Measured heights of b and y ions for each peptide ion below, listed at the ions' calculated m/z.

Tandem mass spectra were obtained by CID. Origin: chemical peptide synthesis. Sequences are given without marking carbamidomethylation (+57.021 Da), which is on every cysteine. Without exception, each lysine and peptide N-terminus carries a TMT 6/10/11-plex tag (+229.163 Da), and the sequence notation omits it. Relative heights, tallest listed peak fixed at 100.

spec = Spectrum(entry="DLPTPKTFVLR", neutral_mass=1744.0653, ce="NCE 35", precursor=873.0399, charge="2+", peakList=[(345.197, 17.0, "b(1)"), (458.281, 13.0, "b(2)"), (534.340, 1.0, "y(4)"), (545.353, 6.0, "y(7) 2+"), (555.334, 1.0, "b(3)"), (595.877, 1.0, "y(8) 2+"), (606.374, 1.0, "b(7) 2+"), (635.388, 3.0, "y(5)"), (644.403, 11.0, "y(9) 2+"), (656.382, 4.0, "b(4)"), (679.908, 6.0, "b(8) 2+"), (700.945, 100.0, "y(10) 2+"), (729.442, 6.0, "b(9) 2+"), (785.984, 7.0, "b(10) 2+"), (1089.698, 10.0, "y(7)"), (1110.692, 1.0, "b(6)"), (1190.746, 2.0, "y(8)"), (1287.799, 28.0, "y(9)"), (1400.883, 8.0, "y(10)"), (1457.877, 1.0, "b(9)"), (1570.961, 3.0, "b(10)")])

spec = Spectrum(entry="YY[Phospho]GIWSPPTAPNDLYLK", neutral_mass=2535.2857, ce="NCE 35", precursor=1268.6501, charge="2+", peakList=[(376.276, 13.0, "y(1)"), (393.234, 4.0, "b(1)"), (489.360, 6.0, "y(2)"), (581.837, 1.0, "y(8) 2+"), (636.263, 5.0, "b(2)"), (652.423, 8.0, "y(3)"), (680.887, 2.0, "y(10) 2+"), (693.285, 6.0, "b(3)"), (729.414, 2.0, "y(11) 2+"), (765.507, 22.0, "y(4)"), (772.930, 6.0, "y(12) 2+"), (806.369, 21.0, "b(4)"), (865.969, 3.0, "y(13) 2+"), (880.534, 12.0, "y(5)"), (922.511, 6.0, "y(14) 2+"), (951.022, 6.0, "y(15) 2+"), (992.448, 33.0, "b(5)"), (994.577, 8.0, "y(6)"), (1072.537, 14.0, "y(16) 2+"), (1079.480, 28.0, "b(6)"), (1091.630, 50.0, "y(7)"), (1162.667, 18.0, "y(8)"), (1176.533, 15.0, "b(7)"), (1360.767, 15.0, "y(10)"), (1374.633, 8.0, "b(9)"), (1445.670, 11.0, "b(10)"), (1457.820, 100.0, "y(11)"), (1542.723, 4.0, "b(11)"), (1544.852, 28.0, "y(12)"), (1656.766, 4.0, "b(12)"), (1730.932, 18.0, "y(13)"), (1771.793, 6.0, "b(13)"), (1844.016, 1.0, "y(14)"), (1884.877, 2.0, "b(14)"), (1901.037, 2.0, "y(15)")])

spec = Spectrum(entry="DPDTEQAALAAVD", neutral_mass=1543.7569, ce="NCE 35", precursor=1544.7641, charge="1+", peakList=[(557.277, 16.0, "b(3)"), (658.325, 3.0, "b(4)"), (787.367, 16.0, "b(5)"), (887.447, 3.0, "y(9)"), (915.426, 25.0, "b(6)"), (986.463, 39.0, "b(7)"), (988.495, 1.0, "y(10)"), (1057.500, 69.0, "b(8)"), (1170.584, 79.0, "b(9)"), (1200.574, 3.0, "y(12)"), (1241.621, 100.0, "b(10)"), (1312.658, 96.0, "b(11)"), (1411.727, 87.0, "b(12)")])

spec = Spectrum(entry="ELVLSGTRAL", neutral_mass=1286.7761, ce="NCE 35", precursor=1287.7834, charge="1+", peakList=[(359.240, 2.0, "y(3)"), (472.297, 18.0, "b(2)"), (517.309, 3.0, "y(5)"), (571.365, 32.0, "b(3)"), (604.341, 4.0, "y(6)"), (684.449, 29.0, "b(4)"), (717.425, 4.0, "y(7)"), (771.481, 21.0, "b(5)"), (816.494, 9.0, "y(8)"), (828.503, 8.0, "b(6)"), (929.578, 100.0, "y(9)"), (1085.652, 44.0, "b(8)"), (1156.689, 31.0, "b(9)")])

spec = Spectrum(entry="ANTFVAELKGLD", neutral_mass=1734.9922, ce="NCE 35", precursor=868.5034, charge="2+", peakList=[(301.207, 7.0, "b(1)"), (415.250, 12.0, "b(2)"), (487.790, 7.0, "y(7) 2+"), (516.298, 16.0, "b(3)"), (610.858, 1.0, "y(9) 2+"), (661.408, 17.0, "y(4)"), (663.366, 29.0, "b(4)"), (716.932, 70.0, "b(9) 2+"), (718.403, 6.0, "y(11) 2+"), (745.443, 51.0, "b(10) 2+"), (762.435, 33.0, "b(5)"), (774.492, 29.0, "y(5)"), (801.985, 100.0, "b(11) 2+"), (833.472, 19.0, "b(6)"), (903.535, 13.0, "y(6)"), (962.514, 32.0, "b(7)"), (974.572, 37.0, "y(7)"), (1073.640, 26.0, "y(8)"), (1075.599, 17.0, "b(8)"), (1220.709, 16.0, "y(9)"), (1321.756, 10.0, "y(10)"), (1435.799, 13.0, "y(11)")])

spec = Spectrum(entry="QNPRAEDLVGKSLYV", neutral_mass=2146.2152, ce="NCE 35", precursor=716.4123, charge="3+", peakList=[(281.150, 2.0, "y(2)"), (358.229, 3.0, "b(1)"), (363.216, 5.0, "b(4) 2+"), (398.735, 2.0, "b(5) 2+"), (463.256, 10.0, "b(6) 2+"), (472.272, 14.0, "b(2)"), (520.770, 100.0, "b(7) 2+"), (569.324, 3.0, "b(3)"), (577.312, 9.0, "b(8) 2+"), (626.846, 8.0, "b(9) 2+"), (655.357, 1.0, "b(10) 2+"), (789.956, 2.0, "y(12) 2+"), (833.986, 2.0, "b(11) 2+"), (838.524, 9.0, "y(5)"), (877.502, 3.0, "b(12) 2+"), (895.545, 17.0, "y(6)"), (925.505, 3.0, "b(6)"), (934.044, 5.0, "b(13) 2+"), (994.613, 10.0, "y(7)"), (1015.575, 1.0, "b(14) 2+"), (1040.532, 3.0, "b(7)"), (1107.698, 28.0, "y(8)"), (1153.616, 1.0, "b(8)"), (1222.724, 2.0, "y(9)")])

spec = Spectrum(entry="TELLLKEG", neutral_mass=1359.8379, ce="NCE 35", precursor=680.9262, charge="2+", peakList=[(331.218, 13.0, "b(1)"), (460.260, 47.0, "b(2)"), (515.821, 2.0, "y(7) 2+"), (562.340, 40.0, "y(3)"), (573.345, 44.0, "b(3)"), (578.889, 100.0, "b(6) 2+"), (643.410, 79.0, "b(7) 2+"), (675.424, 20.0, "y(4)"), (686.429, 24.0, "b(4)"), (788.508, 34.0, "y(5)"), (799.513, 31.0, "b(5)"), (901.592, 40.0, "y(6)"), (1030.635, 22.0, "y(7)")])

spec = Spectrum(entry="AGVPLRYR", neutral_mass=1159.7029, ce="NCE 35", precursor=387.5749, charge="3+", peakList=[(175.119, 14.9, "y(1)"), (247.645, 2.7, "y(3) 2+"), (301.207, 5.4, "b(1)"), (304.187, 1.4, "y(4) 2+"), (338.182, 17.6, "y(2)"), (352.714, 28.4, "y(5) 2+"), (358.229, 51.4, "b(2)"), (402.248, 2.7, "y(6) 2+"), (412.271, 33.8, "b(6) 2+"), (430.759, 14.9, "y(7) 2+"), (457.297, 100.0, "b(3)"), (494.283, 27.0, "y(3)"), (607.367, 1.4, "y(4)"), (667.434, 4.1, "b(5)"), (704.420, 8.1, "y(5)")])

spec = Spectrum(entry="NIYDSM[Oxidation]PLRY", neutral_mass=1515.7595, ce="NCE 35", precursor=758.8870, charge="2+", peakList=[(344.213, 6.0, "b(1)"), (457.297, 7.0, "b(2)"), (530.742, 3.0, "y(8) 2+"), (548.319, 5.0, "y(4)"), (587.284, 4.0, "y(9) 2+"), (620.361, 5.0, "b(3)"), (668.350, 31.0, "b(9) 2+"), (695.354, 3.0, "y(5)"), (735.387, 100.0, "b(4)"), (782.387, 61.0, "y(6)"), (822.419, 3.0, "b(5)"), (897.413, 3.0, "y(7)"), (969.455, 10.0, "b(6)"), (1060.477, 5.0, "y(8)"), (1173.561, 3.0, "y(9)")])

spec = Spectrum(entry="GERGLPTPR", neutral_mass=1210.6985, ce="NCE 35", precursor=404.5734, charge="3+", peakList=[(175.119, 10.0, "y(1)"), (235.640, 14.0, "y(4) 2+"), (272.172, 14.0, "y(2)"), (287.192, 32.0, "b(1)"), (292.182, 3.0, "y(5) 2+"), (315.182, 12.0, "b(4) 2+"), (371.724, 19.0, "b(5) 2+"), (373.219, 8.0, "y(3)"), (416.234, 14.0, "b(2)"), (420.250, 5.0, "b(6) 2+"), (463.264, 2.0, "y(8) 2+"), (470.272, 100.0, "y(4)"), (519.301, 15.0, "b(8) 2+"), (583.356, 5.0, "y(5)"), (640.378, 14.0, "y(6)"), (742.441, 1.0, "b(5)")])

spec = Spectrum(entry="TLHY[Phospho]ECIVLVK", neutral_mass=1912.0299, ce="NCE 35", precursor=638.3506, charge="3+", peakList=[(331.218, 1.0, "b(1)"), (344.252, 3.0, "y(4) 2+"), (376.276, 39.0, "y(1)"), (412.699, 2.0, "b(4) 2+"), (475.344, 50.0, "y(2)"), (477.220, 7.0, "b(5) 2+"), (545.331, 1.0, "y(7) 2+"), (557.236, 41.0, "b(6) 2+"), (581.361, 3.0, "b(3)"), (588.428, 48.0, "y(3)"), (613.778, 75.0, "b(7) 2+"), (663.312, 100.0, "b(8) 2+"), (687.497, 28.0, "y(4)"), (719.854, 57.0, "b(9) 2+"), (769.388, 13.0, "b(10) 2+"), (800.581, 4.0, "y(5)"), (824.391, 1.0, "b(4)"), (953.433, 1.0, "b(5)"), (960.611, 1.0, "y(6)"), (1113.464, 2.0, "b(6)"), (1226.548, 1.0, "b(7)")])

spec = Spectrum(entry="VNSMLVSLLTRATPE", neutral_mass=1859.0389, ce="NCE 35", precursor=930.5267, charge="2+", peakList=[(329.239, 8.0, "b(1)"), (346.161, 1.0, "y(3)"), (443.282, 7.0, "b(2)"), (530.314, 10.0, "b(3)"), (573.299, 3.0, "y(5)"), (661.354, 21.0, "b(4)"), (674.347, 7.0, "y(6)"), (722.431, 24.0, "b(11) 2+"), (757.950, 11.0, "b(12) 2+"), (766.411, 2.0, "y(14) 2+"), (774.438, 29.0, "b(5)"), (787.431, 10.0, "y(7)"), (808.474, 100.0, "b(13) 2+"), (857.000, 10.0, "b(14) 2+"), (873.507, 24.0, "b(6)"), (900.515, 9.0, "y(8)"), (960.539, 11.0, "b(7)"), (987.547, 26.0, "y(9)"), (1073.623, 6.0, "b(8)"), (1086.615, 19.0, "y(10)"), (1186.707, 9.0, "b(9)"), (1199.699, 16.0, "y(11)"), (1287.754, 4.0, "b(10)"), (1330.740, 7.0, "y(12)"), (1417.772, 7.0, "y(13)"), (1443.855, 1.0, "b(11)"), (1514.893, 4.0, "b(12)"), (1531.815, 20.0, "y(14)"), (1615.940, 7.0, "b(13)")])

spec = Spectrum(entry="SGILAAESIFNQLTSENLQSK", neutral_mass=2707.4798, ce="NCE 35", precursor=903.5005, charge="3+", peakList=[(374.224, 2.3, "b(2)"), (376.276, 58.1, "y(1)"), (463.308, 100.0, "y(2)"), (474.272, 4.7, "y(6) 2+"), (487.308, 11.6, "b(3)"), (568.311, 14.0, "y(8) 2+"), (591.366, 90.7, "y(3)"), (600.392, 25.6, "b(4)"), (624.854, 4.7, "y(9) 2+"), (671.429, 32.6, "b(5)"), (688.883, 4.7, "y(10) 2+"), (704.450, 30.2, "y(4)"), (742.466, 30.2, "b(6)"), (745.904, 11.6, "y(11) 2+"), (818.493, 93.0, "y(5)"), (819.438, 41.9, "y(12) 2+"), (871.509, 55.8, "b(7)"), (875.980, 16.3, "y(13) 2+"), (947.536, 53.5, "y(6)"), (958.541, 16.3, "b(8)"), (1019.536, 2.3, "y(16) 2+"), (1034.568, 55.8, "y(7)"), (1055.055, 2.3, "y(17) 2+"), (1071.625, 58.1, "b(9)"), (1111.597, 7.0, "y(18) 2+"), (1135.616, 53.5, "y(8)"), (1168.139, 39.6, "y(19) 2+"), (1218.693, 34.9, "b(10)"), (1248.700, 20.9, "y(9)"), (1332.736, 18.6, "b(11)"), (1376.758, 7.0, "y(10)"), (1460.795, 11.6, "b(12)"), (1490.801, 2.3, "y(11)"), (1573.879, 16.3, "b(13)"), (1637.870, 7.0, "y(12)"), (1674.926, 11.6, "b(14)"), (1761.958, 2.3, "b(15)")])

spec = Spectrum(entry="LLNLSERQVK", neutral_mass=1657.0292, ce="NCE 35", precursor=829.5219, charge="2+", peakList=[(343.254, 48.8, "b(1)"), (376.276, 100.0, "y(1)"), (444.777, 1.2, "y(5) 2+"), (456.338, 31.7, "b(2)"), (475.344, 18.3, "y(2)"), (488.293, 3.7, "y(6) 2+"), (528.324, 14.6, "b(7) 2+"), (544.835, 13.4, "y(7) 2+"), (570.381, 48.8, "b(3)"), (592.353, 20.7, "b(8) 2+"), (601.856, 8.5, "y(8) 2+"), (603.403, 41.5, "y(3)"), (641.888, 23.2, "b(9) 2+"), (658.398, 13.4, "y(9) 2+"), (683.465, 40.2, "b(4)"), (759.504, 93.9, "y(4)"), (770.497, 28.1, "b(5)"), (888.546, 14.6, "y(5)"), (899.540, 70.8, "b(6)"), (975.578, 51.2, "y(6)"), (1055.641, 24.4, "b(7)"), (1088.662, 42.7, "y(7)"), (1183.700, 18.3, "b(8)"), (1202.705, 54.9, "y(8)"), (1282.768, 70.8, "b(9)"), (1315.790, 53.7, "y(9)")])